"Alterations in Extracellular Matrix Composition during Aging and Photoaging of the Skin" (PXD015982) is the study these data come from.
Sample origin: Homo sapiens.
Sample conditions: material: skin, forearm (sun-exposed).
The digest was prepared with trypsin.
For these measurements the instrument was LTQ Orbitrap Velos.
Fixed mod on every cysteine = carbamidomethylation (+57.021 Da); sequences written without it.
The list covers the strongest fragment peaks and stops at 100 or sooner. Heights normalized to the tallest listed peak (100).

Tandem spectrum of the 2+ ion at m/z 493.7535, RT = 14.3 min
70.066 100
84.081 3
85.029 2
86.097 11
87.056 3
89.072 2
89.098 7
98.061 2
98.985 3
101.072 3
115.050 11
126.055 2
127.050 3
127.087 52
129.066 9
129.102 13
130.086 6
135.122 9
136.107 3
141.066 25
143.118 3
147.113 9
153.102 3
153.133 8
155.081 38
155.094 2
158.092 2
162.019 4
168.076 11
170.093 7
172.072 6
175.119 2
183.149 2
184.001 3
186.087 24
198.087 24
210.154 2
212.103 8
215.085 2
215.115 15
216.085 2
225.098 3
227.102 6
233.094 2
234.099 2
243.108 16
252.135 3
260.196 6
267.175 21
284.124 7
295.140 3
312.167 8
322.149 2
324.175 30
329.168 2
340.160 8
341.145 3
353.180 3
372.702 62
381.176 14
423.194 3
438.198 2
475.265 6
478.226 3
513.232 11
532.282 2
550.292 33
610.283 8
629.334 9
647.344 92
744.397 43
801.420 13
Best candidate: GGAGPPGPEGGK(+6.02)
Posterior probability: 99%
Precursor error: +0.0 ppm
Matched intensity: 77%
Bonds covered: 8 of 11
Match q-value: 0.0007
Protein: Collagen alpha-1(III) chain (COL3A1, P02461)
Position in protein: 696-707
Organism: Homo sapiens
Order not shown by the fragments: G7-E9
Identified fragments: Imm-P = 70.066, a2 = 87.056, GA-CO internal = 101.072, b2 = 115.050, GP-CO internal = 127.087, GA internal = 129.066, y1-H2O = 135.122, y1-NH3 = 136.107, y1 = 153.133, GP internal = 155.081, a3 = 158.092, b3-H2O = 168.076, b3 = 186.087, y2 = 210.154, a4 = 215.115, b4-H2O = 225.098, PE internal = 227.102, b4 = 243.108, GPP internal = 252.135, y3 = 267.175, GPE internal = 284.124, a5 = 312.167, b5-H2O = 322.149, y7^2 = 324.175, b5 = 340.160, GPEG internal = 341.145, y8^2 = 372.702, PGPE internal = 381.176, PGPEG internal = 438.198, PPGPE internal = 478.226, y6-H2O = 532.282, y6 = 550.292, y7-H2O = 629.334, y7 = 647.344, y8 = 744.397, y9 = 801.420